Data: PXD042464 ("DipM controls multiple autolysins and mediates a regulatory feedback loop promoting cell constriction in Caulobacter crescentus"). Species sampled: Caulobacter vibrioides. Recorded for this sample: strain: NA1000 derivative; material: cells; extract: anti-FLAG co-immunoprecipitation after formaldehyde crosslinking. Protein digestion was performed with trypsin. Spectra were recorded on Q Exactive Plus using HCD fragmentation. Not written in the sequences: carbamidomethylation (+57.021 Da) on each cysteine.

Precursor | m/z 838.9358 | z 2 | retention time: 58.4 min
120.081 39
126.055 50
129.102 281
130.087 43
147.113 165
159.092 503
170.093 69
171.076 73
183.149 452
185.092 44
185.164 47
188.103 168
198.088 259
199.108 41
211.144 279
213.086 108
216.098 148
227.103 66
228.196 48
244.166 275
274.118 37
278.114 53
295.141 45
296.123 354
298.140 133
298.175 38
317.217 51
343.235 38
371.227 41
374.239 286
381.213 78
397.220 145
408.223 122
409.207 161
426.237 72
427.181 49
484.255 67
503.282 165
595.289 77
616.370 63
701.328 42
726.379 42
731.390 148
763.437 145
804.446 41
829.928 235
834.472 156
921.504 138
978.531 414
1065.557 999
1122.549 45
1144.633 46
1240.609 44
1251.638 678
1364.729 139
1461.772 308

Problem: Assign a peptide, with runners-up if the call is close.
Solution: QSPLWSGSAFIEGGLK (high)

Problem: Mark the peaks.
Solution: 120.081 = imm(F); 129.102 = y1-H2O; 130.087 = y1-NH3; 147.113 = y1; 159.092 = imm(W); 183.149 = int(PL-CO); 185.092 = int(SP); 188.103 = a2; 198.088 = b2-H2O; 211.144 = int(PL); 216.098 = b2; 274.118 = int(WS); 295.141 = b3-H2O; 296.123 = b3-NH3; 298.175 = int(SPL); 317.217 = y3; 374.239 = y4; 397.220 = int(PLW); 408.223 = b4-H2O; 409.207 = b4-NH3; 426.237 = b4; 484.255 = int(SPLW); 503.282 = y5; 595.289 = b5-NH3; 616.370 = y6; 731.390 = y14++; 763.437 = y7; 829.928 = p-H2O++; 834.472 = y8; 921.504 = y9; 978.531 = y10; 1065.557 = y11; 1251.638 = y12; 1364.729 = y13; 1461.772 = y14

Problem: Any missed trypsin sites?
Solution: No, none.